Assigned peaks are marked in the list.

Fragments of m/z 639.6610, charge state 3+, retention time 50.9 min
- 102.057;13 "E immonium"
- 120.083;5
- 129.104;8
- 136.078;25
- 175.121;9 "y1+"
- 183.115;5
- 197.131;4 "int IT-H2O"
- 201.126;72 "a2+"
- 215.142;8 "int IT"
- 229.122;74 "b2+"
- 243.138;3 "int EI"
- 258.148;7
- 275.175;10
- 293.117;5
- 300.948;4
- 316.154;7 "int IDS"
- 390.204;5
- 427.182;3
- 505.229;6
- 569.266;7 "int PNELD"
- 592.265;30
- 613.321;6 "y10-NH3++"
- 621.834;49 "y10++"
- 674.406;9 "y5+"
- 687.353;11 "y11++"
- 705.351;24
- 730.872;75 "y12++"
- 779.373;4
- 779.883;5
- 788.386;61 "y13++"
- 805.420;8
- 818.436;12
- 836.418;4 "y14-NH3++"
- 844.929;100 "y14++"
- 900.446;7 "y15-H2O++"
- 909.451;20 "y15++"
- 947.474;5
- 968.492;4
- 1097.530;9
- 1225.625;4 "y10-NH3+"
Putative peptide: VEIDSMPNELDEITRR
Estimated probability: 99%
Runners-up: -
Modifications: none | Molecular formula: C79H133N23O30S | Error: +15.8 ppm | Intensity explained: 75% | Bonds covered: 8 of 15 | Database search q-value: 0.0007 | Species: Brochothrix thermosphacta | Observed mass: 1915.961 Da

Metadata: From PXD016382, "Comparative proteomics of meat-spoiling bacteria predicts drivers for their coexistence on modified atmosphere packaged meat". Sample details: material: bacterial cells; medium: meat simulation medium; time: exponential growth phase. Protein cleavage by trypsin. Spectra were acquired by HCD fragmentation; the instrument was Q Exactive HF-X.